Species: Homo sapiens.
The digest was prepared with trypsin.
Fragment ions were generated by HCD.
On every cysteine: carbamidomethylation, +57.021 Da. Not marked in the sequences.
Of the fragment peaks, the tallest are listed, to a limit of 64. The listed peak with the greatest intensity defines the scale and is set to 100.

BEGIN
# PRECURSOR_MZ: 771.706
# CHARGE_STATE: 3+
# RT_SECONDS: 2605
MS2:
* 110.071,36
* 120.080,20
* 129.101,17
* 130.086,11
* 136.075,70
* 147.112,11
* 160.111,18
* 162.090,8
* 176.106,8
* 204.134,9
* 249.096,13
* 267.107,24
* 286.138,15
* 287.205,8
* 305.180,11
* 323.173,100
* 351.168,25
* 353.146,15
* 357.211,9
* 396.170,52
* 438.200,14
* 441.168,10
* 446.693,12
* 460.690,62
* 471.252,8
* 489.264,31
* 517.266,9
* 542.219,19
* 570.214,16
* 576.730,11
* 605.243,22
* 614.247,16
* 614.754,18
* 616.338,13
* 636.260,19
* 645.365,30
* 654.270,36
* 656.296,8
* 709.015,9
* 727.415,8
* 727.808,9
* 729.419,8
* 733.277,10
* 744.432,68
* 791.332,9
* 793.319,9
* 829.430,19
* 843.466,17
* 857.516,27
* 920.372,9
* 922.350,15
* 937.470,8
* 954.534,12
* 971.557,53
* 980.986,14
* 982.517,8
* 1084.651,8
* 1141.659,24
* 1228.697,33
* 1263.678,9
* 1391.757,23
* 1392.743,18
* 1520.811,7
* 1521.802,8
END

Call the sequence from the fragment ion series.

A precursor at m/z 771.706 with charge 3+ means a neutral mass of 2312.096 Da.

y ions read from the C-terminal end; the starting point is water plus a proton (19.018):
y1 147.112: +128.094 = K
y2 204.134: +57.022 = G
y3 305.180: +101.046 = T
y5 489.264: +184.084 = perhaps P + S (order unknown)
y6 645.365: +156.101 = R
y7 744.432: +99.067 = V
y8 857.516: +113.084 = L/I
y9 971.557: +114.041 = N
y10 1084.651: +113.094 = L/I
y11 1141.659: +57.008 = G
y12 1228.697: +87.038 = S
y13 1391.757: +163.060 = Y
y14 1520.811: +129.054 = E
From the final y ion to the whole peptide (MH+): 792.29 = a gap of unknown composition

b ladder, starting at 1.007 for a proton, read from the N-terminus:
b? 353.146: +352.139 = a gap of unknown composition
b? 793.319: +440.173 = a gap of unknown composition
b? 922.350: +129.031 = E

Reading, N- to C-terminus: (352.139 Da)(440.173 Da)EYSGLNLVR(184.084 Da)TGK (unresolved stretches are given as masses). Each L may be isoleucine.

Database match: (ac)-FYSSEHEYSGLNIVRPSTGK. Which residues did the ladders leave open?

352.139 Da is (ac)-FY, whose residues add up to 352.142.
440.173 Da is SSEH, whose residues add up to 440.166.
184.084 Da is PS, whose residues add up to 184.085.
Its calculated mass is 2312.107 Da, and the precursor gives 2312.096.

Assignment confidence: 99%
Labelled peaks:
imm(Y)	136.08
y7	744.43
y9	971.56
imm(H)	110.07
y12	1228.70
y5	489.26
y6	645.37
y8	857.52
y11	1141.66
int EH	267.11
y13	1391.76
imm(F)	120.08
y15^2+	829.43
y1-H2O	129.10
int PST	286.14
b7	922.35
b2	353.15
y18^2+	980.99
int EH-H2O	249.10
y9-NH3	954.53
y1-NH3	130.09
y1	147.11
y3	305.18
int SSEH	441.17
y2	204.13
b6	793.32
y5-H2O	471.25
y14 isotope	1521.80
a1	162.09
y10	1084.65
y17^2+	937.47
y14	1520.81